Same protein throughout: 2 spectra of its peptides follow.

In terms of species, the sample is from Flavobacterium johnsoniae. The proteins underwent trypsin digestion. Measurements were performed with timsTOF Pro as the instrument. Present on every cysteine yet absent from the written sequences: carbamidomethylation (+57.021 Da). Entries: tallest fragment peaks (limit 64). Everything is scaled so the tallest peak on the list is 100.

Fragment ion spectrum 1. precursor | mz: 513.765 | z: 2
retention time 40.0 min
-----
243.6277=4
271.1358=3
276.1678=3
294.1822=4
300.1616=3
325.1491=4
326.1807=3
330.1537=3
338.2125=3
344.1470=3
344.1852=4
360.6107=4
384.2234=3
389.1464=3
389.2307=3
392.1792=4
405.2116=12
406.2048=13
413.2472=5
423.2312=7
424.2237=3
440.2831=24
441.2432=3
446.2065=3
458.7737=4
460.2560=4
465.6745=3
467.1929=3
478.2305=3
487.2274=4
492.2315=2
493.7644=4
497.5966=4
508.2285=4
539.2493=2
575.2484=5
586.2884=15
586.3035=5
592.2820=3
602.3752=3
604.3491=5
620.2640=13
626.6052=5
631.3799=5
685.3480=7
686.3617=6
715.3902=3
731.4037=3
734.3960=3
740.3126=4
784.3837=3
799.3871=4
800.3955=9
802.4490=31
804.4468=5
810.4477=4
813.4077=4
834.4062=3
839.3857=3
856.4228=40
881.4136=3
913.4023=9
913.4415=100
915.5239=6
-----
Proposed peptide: IGGNVYEFK [0.99]
Matched peaks: y2 = 294.1822, y3 = 423.2312, y4 = 586.2884, y5 = 685.3480, y6 = 799.3871, y7 = 856.4228, y8 = 913.4415, b5 = 441.2432, y3-H2O = 405.2116, y3-NH3 = 406.2048, y7-NH3 = 839.3857, b4-NH3 = 325.1491, b5-NH3 = 424.2237, b6-H2O = 586.3035, internal VYE = 392.1792, internal VYEF = 539.2493

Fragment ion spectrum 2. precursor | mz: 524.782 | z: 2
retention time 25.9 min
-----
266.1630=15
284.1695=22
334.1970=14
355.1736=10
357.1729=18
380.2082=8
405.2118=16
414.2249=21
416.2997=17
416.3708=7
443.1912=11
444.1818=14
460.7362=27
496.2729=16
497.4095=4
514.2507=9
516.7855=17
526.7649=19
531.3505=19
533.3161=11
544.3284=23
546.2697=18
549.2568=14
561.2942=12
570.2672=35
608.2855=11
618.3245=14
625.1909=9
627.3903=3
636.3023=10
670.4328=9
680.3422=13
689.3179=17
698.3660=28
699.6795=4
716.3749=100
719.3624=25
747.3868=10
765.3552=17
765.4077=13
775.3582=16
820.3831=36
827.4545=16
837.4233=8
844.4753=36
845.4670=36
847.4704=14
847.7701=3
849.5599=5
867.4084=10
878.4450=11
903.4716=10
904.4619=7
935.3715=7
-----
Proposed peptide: GFKGDLFHK [0.99]
Matched peaks: y2 = 284.1695, y4 = 544.3284, y6 = 716.3749, y7 = 844.4753, y8++ = 496.2729, b6 = 618.3245, b7 = 765.4077, y2-H2O = 266.1630, y6-H2O = 698.3660, y7-NH3 = 827.4545, y7-NH3++ = 414.2249, b7-H2O = 747.3868

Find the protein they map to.
Uncharacterized protein (SAMN05444388_102506, A0A1M5JFT4).

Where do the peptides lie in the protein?
GFKGDLFHK (241-249), IGGNVYEFK (284-292).

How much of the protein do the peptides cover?
18 of its 293 residues (6%).